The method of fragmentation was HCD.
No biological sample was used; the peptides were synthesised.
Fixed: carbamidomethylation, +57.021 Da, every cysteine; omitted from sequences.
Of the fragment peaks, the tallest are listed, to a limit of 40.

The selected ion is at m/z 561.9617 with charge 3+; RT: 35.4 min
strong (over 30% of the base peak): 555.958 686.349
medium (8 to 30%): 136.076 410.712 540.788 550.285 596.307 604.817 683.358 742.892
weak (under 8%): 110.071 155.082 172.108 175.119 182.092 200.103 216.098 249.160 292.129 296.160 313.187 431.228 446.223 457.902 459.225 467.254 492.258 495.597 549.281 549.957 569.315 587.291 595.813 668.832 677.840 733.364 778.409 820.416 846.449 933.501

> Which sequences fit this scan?
QALYQFLHNGSHLR [0.99]

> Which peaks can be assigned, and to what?
imm H (110.071) | imm Y (136.076) | a2 (172.108) | y1 (175.119) | b2-H2O (182.092) | b2 (200.103) | int YQ (292.129) | b3-NH3 (296.160) | b3 (313.187) | y7(2+) (410.712) | y11(3+) (457.902) | b4-NH3 (459.225) | y8(2+) (467.254) | b8-H2O(2+) (492.258) | y12(3+) (495.597) | y9(2+) (540.788) | b9-H2O(2+) (549.281) | p-H2O(3+) (555.958) | y5 (569.315) | y10-H2O(2+) (595.813) | y10-NH3(2+) (596.307) | y10(2+) (604.817) | y11-NH3(2+) (677.840) | y6 (683.358) | y11(2+) (686.349) | b6-H2O (733.364) | y12(2+) (742.892) | y13(2+) (778.409) | y7 (820.416) | b7-H2O (846.449) | y8 (933.501)